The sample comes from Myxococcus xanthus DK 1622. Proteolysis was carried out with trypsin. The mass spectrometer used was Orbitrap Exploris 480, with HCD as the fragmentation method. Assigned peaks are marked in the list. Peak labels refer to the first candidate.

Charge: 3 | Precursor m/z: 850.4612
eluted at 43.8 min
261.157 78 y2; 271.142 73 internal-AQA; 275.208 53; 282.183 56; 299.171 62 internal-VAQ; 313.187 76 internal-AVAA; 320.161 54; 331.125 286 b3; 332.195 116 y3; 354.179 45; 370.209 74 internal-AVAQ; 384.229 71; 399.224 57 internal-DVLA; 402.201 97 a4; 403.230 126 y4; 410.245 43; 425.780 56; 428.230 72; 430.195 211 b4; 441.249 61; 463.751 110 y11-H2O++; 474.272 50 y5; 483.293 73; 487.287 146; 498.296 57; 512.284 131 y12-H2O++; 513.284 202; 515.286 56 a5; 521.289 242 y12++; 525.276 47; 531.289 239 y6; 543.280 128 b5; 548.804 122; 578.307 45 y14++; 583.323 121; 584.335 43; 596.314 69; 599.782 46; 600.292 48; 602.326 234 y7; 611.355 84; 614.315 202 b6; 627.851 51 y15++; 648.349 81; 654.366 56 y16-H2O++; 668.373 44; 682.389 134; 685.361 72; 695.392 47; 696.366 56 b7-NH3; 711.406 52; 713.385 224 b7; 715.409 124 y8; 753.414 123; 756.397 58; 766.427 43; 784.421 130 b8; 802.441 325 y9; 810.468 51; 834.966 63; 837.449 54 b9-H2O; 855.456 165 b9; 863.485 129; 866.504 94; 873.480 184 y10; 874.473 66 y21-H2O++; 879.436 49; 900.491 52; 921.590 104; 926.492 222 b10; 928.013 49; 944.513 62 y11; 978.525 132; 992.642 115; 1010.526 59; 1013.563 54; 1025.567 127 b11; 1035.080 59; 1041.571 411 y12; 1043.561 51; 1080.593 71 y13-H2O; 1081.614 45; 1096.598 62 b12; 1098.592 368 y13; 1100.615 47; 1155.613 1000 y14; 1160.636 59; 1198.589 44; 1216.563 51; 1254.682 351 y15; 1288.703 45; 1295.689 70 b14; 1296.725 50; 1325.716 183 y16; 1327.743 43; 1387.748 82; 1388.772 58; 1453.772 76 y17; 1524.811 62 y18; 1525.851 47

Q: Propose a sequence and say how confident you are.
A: SQDVLAVAAAVAQAVGGPAASLAGAAANK [very strong, 99%]

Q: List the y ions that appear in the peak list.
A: y2, y3, y4, y5, y6, y7, y8, y9, y10, y11, y12, y13, y14, y15, y16, y17 and y18.